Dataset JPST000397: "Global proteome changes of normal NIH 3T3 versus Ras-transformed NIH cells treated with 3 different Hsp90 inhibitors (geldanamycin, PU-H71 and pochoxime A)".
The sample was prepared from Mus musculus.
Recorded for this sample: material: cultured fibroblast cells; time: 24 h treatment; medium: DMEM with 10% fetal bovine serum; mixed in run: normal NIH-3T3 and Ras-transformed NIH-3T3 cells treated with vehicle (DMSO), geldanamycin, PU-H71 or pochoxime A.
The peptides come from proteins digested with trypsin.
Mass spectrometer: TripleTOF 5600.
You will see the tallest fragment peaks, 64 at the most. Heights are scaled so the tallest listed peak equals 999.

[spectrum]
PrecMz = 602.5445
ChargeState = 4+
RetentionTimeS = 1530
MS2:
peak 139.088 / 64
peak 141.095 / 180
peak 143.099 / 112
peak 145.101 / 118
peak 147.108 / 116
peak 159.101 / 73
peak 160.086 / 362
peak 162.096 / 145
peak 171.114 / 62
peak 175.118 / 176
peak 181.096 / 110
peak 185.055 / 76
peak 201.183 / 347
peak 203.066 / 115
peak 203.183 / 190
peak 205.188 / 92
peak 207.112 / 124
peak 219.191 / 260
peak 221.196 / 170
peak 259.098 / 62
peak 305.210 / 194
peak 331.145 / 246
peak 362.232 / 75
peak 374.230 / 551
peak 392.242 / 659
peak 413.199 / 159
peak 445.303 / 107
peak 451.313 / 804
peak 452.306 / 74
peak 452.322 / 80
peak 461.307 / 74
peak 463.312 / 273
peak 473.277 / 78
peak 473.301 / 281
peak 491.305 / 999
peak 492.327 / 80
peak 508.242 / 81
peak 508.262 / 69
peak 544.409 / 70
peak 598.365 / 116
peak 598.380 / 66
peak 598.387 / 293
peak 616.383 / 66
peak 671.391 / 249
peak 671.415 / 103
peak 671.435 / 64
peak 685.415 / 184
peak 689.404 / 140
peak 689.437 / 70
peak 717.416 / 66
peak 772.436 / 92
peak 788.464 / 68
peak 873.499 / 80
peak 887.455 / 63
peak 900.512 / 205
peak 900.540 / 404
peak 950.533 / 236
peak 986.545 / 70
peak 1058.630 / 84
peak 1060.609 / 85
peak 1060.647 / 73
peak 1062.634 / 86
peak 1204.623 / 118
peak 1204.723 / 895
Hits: {"[+304.2054]-SVPTVDSGNEDDDSSFK[+304.2054]": 0.90}
Modified residues: an iTRAQ 8-plex tag on the N-terminus and an iTRAQ 8-plex tag on K17 | Calculated mass: 2406.1648 Da | Explained intensity: 38% | Cleavages seen: 9 of 16 | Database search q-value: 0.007 | Protein: Eukaryotic translation initiation factor 5B (Eif5b, Q05D44) | Species: Mus musculus | Observed mass: 2406.149 Da | Residues whose order the peaks leave open: P3-T4, D6-D12
Fragment matches: whole tag = 305.210, b1 = 392.242, internal PTVD = 413.199, y1 = 451.313, a2 = 463.312, b2-H2O = 473.301, b2 = 491.305, y2 = 598.387, b4-H2O = 671.391, y3 = 685.415, b4 = 689.404, y4 = 772.436, b5 = 788.464, y5 = 887.455